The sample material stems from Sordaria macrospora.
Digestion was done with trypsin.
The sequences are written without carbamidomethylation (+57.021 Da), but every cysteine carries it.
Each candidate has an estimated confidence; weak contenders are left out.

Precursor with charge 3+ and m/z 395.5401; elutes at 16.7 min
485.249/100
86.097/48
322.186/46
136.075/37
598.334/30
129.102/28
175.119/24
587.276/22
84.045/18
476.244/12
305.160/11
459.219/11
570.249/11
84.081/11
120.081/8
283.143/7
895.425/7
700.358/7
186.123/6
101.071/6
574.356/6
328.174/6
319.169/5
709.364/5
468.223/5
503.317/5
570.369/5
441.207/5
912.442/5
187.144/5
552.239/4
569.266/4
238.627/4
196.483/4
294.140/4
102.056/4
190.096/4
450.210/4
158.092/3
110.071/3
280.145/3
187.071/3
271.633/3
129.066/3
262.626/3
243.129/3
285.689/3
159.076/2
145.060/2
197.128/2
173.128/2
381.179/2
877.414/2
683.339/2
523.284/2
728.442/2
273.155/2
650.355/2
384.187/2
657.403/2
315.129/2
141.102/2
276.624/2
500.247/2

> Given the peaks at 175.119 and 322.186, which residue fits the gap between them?
That is a gap of 147.067, so it matches phenylalanine (F) (residue mass 147.068).

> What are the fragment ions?
  175.119 y(1)
  322.186 y(2)
  485.249 y(3)
  243.129 y(3) 2+
  598.334 y(4)
  145.060 b(2)
  273.155 b(3)
  459.219 b(5)
  587.276 b(6)
  294.140 b(6) 2+
  700.358 b(7)
  158.092 y(1)-NH3
  305.160 y(2)-NH3
  468.223 y(3)-NH3
  709.364 y(5)-NH3
  895.425 y(7)-NH3
  441.207 b(5)-H2O
  569.266 b(6)-H2O
  570.249 b(6)-NH3
  683.339 b(7)-NH3
  159.076 int(GE-CO)
  186.123 int(GK)
  187.071 int(GE)
  315.129 int(GEQ)
  84.045 Imm-E-H2O
  84.081 Imm-K-NH3
  86.097 Imm-L/I
  101.071 Imm-Q
  102.056 Imm-E
  120.081 Imm-F
  136.075 Imm-Y

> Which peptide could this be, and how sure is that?
SGKGEQLYFR, probability 99%